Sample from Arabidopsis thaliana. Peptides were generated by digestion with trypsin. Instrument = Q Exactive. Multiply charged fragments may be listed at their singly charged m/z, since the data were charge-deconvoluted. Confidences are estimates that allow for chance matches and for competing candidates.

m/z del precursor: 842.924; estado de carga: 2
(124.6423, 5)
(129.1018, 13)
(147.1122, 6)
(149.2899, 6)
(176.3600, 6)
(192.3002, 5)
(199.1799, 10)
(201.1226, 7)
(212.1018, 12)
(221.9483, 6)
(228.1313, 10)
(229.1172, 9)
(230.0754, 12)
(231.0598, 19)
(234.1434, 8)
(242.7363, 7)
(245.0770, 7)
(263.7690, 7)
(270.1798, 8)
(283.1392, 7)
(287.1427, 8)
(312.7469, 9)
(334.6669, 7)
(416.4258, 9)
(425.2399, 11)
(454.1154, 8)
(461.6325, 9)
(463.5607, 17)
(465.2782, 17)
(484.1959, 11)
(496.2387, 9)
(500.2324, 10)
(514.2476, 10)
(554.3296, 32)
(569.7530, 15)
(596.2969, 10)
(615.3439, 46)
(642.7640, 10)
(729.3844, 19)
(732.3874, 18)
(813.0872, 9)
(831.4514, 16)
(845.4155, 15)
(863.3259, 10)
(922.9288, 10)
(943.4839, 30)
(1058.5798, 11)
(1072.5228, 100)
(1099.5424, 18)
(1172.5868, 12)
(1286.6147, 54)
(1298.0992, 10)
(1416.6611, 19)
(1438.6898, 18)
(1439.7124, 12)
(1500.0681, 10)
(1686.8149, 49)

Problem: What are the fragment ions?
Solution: y1-H2O 129.1018 | y1 147.1122 | y2 234.1434 | b3 270.1798 | internal-PNA 283.1392 | b5-H2O 496.2387 | b5 514.2476 | y6 615.3439 | y7 729.3844 | y9 943.4839 | y10 1072.5228 | y12 1286.6147

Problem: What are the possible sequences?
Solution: LGVEDVEVDNPNAVSK (confidence 99%)

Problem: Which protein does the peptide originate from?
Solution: DEAD-box ATP-dependent RNA helicase 7 (RH7, Q39189), residues 85 to 100; the same sequence is also encoded elsewhere (other genes: 2).

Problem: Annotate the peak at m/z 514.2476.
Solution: m/z 514.2476 is b5: the first 5 residues (LGVED), charge 1+.